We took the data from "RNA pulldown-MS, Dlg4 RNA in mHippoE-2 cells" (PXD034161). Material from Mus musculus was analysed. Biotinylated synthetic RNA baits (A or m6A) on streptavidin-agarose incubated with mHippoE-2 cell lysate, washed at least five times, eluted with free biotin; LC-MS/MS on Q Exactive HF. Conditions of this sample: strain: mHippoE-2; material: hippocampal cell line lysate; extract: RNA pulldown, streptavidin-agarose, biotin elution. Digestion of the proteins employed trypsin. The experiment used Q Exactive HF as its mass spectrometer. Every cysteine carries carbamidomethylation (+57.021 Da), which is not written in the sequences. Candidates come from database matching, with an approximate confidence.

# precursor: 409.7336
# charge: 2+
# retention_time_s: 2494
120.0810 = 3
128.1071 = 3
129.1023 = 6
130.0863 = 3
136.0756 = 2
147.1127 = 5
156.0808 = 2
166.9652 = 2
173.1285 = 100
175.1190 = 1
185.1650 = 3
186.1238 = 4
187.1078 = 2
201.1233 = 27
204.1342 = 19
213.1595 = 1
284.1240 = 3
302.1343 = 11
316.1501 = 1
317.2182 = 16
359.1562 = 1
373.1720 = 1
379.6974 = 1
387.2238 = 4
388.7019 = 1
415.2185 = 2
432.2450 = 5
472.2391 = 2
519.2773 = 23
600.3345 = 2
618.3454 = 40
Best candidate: SLVSDIGK - 99%
Modified residues: none
Elemental formula: C35H63N9O13
Monoisotopic mass: 817.4545 Da
Precursor mass error: -2.3 ppm
Intensity explained: 94%
Bond coverage: 6 of 7
Taxon: Mus musculus
Order not shown by the fragments: S1-L2
Peak annotations:
- 129.1023: y1-H2O
- 130.0863: y1-NH3
- 147.1127: y1
- 173.1285: a2
- 185.1650: int(LV-CO)
- 186.1238: y2-H2O
- 187.1078: y2-NH3
- 201.1233: b2
- 204.1342: y2
- 213.1595: int(LV)
- 284.1240: int(VSD-H2O)
- 302.1343: int(VSD)
- 316.1501: int(SDI)
- 317.2182: y3
- 373.1720: int(SDIG)
- 387.2238: b4
- 415.2185: y4-NH3
- 432.2450: y4
- 519.2773: y5
- 600.3345: y6-H2O
- 618.3454: y6